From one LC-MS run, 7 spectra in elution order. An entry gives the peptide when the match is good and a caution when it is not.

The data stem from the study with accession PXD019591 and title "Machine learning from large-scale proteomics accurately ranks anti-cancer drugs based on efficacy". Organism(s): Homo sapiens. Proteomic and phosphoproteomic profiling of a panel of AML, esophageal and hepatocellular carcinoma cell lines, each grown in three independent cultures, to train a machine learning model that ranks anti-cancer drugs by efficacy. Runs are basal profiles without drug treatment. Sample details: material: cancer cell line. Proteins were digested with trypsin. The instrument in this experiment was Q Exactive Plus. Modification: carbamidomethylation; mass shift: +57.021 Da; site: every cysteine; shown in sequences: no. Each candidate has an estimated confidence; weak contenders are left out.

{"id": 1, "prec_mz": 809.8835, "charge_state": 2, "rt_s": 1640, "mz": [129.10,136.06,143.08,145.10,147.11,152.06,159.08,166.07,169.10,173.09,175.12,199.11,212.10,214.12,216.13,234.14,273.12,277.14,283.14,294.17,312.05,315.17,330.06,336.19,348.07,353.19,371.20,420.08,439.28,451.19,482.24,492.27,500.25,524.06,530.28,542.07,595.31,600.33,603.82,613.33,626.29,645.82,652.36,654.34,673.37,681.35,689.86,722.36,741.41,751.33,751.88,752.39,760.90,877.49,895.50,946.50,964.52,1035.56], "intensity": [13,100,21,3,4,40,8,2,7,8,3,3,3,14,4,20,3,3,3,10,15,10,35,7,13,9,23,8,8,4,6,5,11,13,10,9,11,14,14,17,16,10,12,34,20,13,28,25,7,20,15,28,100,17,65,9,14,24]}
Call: AAATGNAS(+79.97)PGKLEHSK
Confidence: confident, 99%
Close rivals: none
Formula: C64H108N21O26P
Theoretical neutral mass: 1617.7512 Da
Precursor error: +0.8 ppm
Species: Homo sapiens
Residues whose order the peaks leave open: G5-S8, P9-K11
Fragment assignments: precursor-98^2 = 760.90, y8 = 895.50, y13-98^2 = 654.34, y14-98^2 = 689.86, y10-98 = 1035.56, y3 = 371.20, b2 = 143.08, y2 = 234.14, y5 = 613.33, y8-18 = 877.49, b8-98 = 626.29, y9-98 = 964.52, y12-98^2 = 603.82, b3 = 214.12, y1-18 = 129.10, y4 = 500.25, b4 = 315.17, y3-18 = 353.19, internal TG = 159.08, internal AT = 173.09, y4-18 = 482.24, y1 = 147.11, y2-18 = 216.13, internal TGN = 273.12, internal AT-28 = 145.10

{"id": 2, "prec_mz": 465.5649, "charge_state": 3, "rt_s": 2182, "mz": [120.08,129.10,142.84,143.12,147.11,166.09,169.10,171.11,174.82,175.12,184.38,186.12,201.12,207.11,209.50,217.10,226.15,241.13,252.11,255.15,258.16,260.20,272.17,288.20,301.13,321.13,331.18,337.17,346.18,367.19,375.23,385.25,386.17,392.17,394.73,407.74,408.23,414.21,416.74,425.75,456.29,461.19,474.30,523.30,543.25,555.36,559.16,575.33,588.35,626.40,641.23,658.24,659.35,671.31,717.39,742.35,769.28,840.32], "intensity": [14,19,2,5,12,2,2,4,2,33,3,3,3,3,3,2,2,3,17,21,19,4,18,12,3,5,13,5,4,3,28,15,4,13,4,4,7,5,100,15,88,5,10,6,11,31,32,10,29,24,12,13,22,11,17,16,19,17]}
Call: RTS(+79.97)SEQAVALPR
Confidence: possible, 55%
Close rivals: RTSS(+79.97)EQAVALPR (possible, 40%)
The fragments leave the site open.
Species: Homo sapiens
Fragment assignments (top candidate): y4 = 456.29, y1 = 175.12, y5 = 555.36, y6 = 626.40, y2-17 = 255.15, b6 = 769.28, b2 = 258.16, y2 = 272.17, b7 = 840.32, b7-98 = 742.35, y3 = 385.25, b5 = 641.23, b6-98 = 671.31, b5-98 = 543.25, internal AV-28 = 143.12, b8-18^2 = 461.19, b4-98 = 414.21, internal AV = 171.11, b2-17 = 241.13

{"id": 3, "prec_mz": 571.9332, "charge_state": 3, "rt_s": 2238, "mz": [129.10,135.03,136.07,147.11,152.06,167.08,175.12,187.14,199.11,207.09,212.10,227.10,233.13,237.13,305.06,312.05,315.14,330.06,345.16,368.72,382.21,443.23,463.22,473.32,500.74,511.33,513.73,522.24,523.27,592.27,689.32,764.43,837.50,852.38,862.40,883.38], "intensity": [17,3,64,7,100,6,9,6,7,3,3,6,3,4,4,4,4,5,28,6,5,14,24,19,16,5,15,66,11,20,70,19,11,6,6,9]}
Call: S(+79.97)PSKPTLAYPESNSR
Confidence: probable, 95%
Close rivals: none
Formula: C70H113N20O28P
Theoretical neutral mass: 1712.7771 Da
Precursor error: +0.4 ppm
Species: Homo sapiens
Residues whose order the peaks leave open: S1-A8, S12-S14
Fragment assignments: y6 = 689.32, y6^2 = 345.16, y4 = 463.22, y5 = 592.27, b8-98 = 764.43, y1 = 175.12, y7 = 852.38, b8 = 862.40, b2-98 = 167.08, b4-98 = 382.21

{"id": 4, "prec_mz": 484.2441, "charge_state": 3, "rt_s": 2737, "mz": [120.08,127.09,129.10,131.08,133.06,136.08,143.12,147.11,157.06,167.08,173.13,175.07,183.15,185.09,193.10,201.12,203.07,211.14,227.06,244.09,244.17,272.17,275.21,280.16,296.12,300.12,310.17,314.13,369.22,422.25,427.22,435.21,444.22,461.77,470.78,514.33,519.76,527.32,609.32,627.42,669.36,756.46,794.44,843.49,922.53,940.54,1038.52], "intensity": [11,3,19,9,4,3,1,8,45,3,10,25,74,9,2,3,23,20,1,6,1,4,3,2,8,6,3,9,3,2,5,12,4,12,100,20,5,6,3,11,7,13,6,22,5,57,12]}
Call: SDPIPSELGS(+79.97)LKK
Confidence: confident, 98%
Close rivals: none
Formula: C60H104N15O24P
Theoretical neutral mass: 1449.7116 Da
Precursor error: -0.8 ppm
Species: Homo sapiens
Residues whose order the peaks leave open: S1-D2, P5-L11
Fragment assignments: y9-98^2 = 470.78, internal PI-28 = 183.15, y9-98 = 940.54, a2 = 175.07, b2 = 203.07, y8-98 = 843.49, internal PI = 211.14, y5-98 = 514.33, y1-18 = 129.10, y7-98 = 756.46, y9 = 1038.52, y6-98 = 627.42, internal PSE = 314.13, internal PS = 185.09, y1 = 147.11, internal PSE-18 = 296.12, b3 = 300.12, y10-98^2 = 527.32, y9^2 = 519.76, internal IPSE = 427.22, internal PS-18 = 167.08, y2 = 275.21, y8-98^2 = 422.25

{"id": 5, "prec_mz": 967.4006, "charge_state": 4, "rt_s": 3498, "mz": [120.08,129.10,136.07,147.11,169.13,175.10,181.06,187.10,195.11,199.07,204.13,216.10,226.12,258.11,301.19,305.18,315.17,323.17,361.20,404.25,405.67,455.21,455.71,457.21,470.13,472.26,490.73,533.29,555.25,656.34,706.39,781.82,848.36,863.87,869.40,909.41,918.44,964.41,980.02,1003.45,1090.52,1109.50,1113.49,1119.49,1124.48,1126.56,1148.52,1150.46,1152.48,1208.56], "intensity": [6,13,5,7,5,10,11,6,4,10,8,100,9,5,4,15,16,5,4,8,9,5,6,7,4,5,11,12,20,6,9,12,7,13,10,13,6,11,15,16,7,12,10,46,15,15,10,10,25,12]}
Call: SQVPPFDSHEVAEVGFS(+79.97)S(+79.97)NDDEDKDDDVIEVTGK
Confidence: possible, 40%
Close rivals: SQVPPFDS(+79.97)HEVAEVGFS(+79.97)SNDDEDKDDDVIEVTGK (unlikely, 25%); SQVPPFDS(+79.97)HEVAEVGFSS(+79.97)NDDEDKDDDVIEVTGK (unlikely, 20%)
The fragments leave the site open.
Species: Homo sapiens
Fragment assignments (top candidate): b2 = 216.10, b3 = 315.17, y3 = 305.18, y1-18 = 129.10, y5 = 533.29, b2-17 = 199.07, y4 = 404.25, y2 = 204.13, y10 = 1090.52, internal PPFD = 457.21, y1 = 147.11, imm. F = 120.08, y2-17 = 187.10, b6 = 656.34

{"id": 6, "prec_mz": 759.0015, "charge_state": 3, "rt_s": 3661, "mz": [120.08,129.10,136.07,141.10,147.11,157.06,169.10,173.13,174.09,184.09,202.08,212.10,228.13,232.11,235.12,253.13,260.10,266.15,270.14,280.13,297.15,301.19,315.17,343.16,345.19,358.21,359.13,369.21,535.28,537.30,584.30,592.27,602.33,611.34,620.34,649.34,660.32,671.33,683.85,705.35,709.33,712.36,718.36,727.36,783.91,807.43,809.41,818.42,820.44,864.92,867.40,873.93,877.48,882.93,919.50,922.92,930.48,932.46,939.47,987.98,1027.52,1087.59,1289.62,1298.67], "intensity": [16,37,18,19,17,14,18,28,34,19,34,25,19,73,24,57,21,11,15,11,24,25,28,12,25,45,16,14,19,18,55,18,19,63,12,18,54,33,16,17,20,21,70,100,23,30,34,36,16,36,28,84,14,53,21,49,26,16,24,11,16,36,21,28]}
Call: NSLES(+79.97)ISS(+79.97)IDRELSPEGPGK
Confidence: probable, 85%
Close rivals: NSLES(+79.97)IS(+79.97)SIDRELSPEGPGK (unlikely, 10%)
The fragments leave the site open.
Formula: C88H149N25O41P2
Theoretical neutral mass: 2273.9818 Da
Precursor error: +0.4 ppm
Species: Homo sapiens
Residues whose order the peaks leave open: N1-S2, E4-S8, I9-D10, R11-L13, P15-E16, P18-G19
Fragment assignments (top candidate): y14-98^2 = 727.36, y6 = 584.30, y4 = 358.21, y1-18 = 129.10, a2 = 174.09, b2 = 202.08, y7 = 671.33, b3 = 315.17, y16-98^2 = 867.40, y3 = 301.19, internal GPG = 212.10, b3-18 = 297.15, y15-98^2 = 783.91, y10^2 = 535.28, y12^2 = 649.34, y1 = 147.11, y13-98^2 = 683.85

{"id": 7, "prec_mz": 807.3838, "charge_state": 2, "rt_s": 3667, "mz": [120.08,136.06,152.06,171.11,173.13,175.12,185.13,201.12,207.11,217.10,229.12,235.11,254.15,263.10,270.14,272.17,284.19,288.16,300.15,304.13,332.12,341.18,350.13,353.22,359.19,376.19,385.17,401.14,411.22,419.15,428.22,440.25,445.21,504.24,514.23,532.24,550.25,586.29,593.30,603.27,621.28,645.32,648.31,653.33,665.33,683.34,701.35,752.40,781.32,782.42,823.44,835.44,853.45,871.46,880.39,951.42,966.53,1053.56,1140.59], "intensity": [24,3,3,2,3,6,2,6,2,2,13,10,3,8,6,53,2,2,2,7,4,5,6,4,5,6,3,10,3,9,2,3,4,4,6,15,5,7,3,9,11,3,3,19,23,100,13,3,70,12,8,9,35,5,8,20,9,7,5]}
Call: IDFSSIAVPGTSS(+79.97)PR
Confidence: probable, 90%
Close rivals: IDFSSIAVPGTS(+79.97)SPR (unlikely, 5%)
The fragments leave the site open.
Formula: C67H109N18O26P
Theoretical neutral mass: 1612.7498 Da
Precursor error: +2.0 ppm
Species: Homo sapiens
Residues whose order the peaks leave open: I1-D2, P9-S13
Fragment assignments (top candidate): y7-98 = 683.34, y7 = 781.32, y2 = 272.17, y9-98 = 853.45, imm. F = 120.08, y9 = 951.42, b5-18 = 532.24, b2 = 229.12, y8-98 = 782.42, internal FS = 235.11, y10-98 = 966.53, y8 = 880.39, internal DF = 263.10, y6-98 = 586.29, y11-98 = 1053.56, a2 = 201.12, internal DFS = 350.13, internal SSI-18 = 270.14, y1 = 175.12, b3 = 376.19, internal SSIA = 359.19, y12-98 = 1140.59, b5 = 550.25, b4-18 = 445.21, internal DFS-18 = 332.12, b6-18 = 645.32, internal VPG = 254.15, internal SSI = 288.16, y4-98 = 428.22, internal IA = 185.13, internal FS-18 = 217.10, internal AV = 171.11, internal FS-28 = 207.11, internal IAV = 284.19